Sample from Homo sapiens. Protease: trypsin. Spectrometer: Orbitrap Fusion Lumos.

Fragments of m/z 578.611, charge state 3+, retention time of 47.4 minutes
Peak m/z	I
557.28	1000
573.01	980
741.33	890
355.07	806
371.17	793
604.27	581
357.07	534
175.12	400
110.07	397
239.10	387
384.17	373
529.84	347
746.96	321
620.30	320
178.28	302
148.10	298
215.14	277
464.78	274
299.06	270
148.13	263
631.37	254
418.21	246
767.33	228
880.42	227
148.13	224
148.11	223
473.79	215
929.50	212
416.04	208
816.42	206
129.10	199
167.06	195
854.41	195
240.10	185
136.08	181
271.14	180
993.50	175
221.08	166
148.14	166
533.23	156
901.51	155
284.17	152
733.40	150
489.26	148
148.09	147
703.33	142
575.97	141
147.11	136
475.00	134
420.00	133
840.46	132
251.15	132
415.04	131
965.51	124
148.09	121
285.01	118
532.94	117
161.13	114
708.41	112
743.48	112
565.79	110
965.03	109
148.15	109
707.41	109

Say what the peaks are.
110.07 [imm(H)]; 175.12 [y1]; 371.17 [y6(2+)]; 384.17 [b6(2+)]; 418.21 [y3]; 489.26 [b4]; 533.23 [y4]; 557.28 [parent-CH4SO(3+)]; 565.79 [b9(2+)]; 604.27 [y5]; 620.30 [b5]; 703.33 [b6-CH4SO]; 741.33 [y6]; 767.33 [b6]; 816.42 [b7-CH4SO]; 854.41 [y7]; 880.42 [b7]; 929.50 [b8-CH4SO]; 965.51 [a8]; 993.50 [b8]

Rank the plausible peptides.
RNAFMM[Oxidation]LIHADQDR
Confidence: 95%

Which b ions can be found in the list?
b4, b5, b6, b7, b8 and b9.

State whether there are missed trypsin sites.
Cleavage did not occur after R1; the total is 1.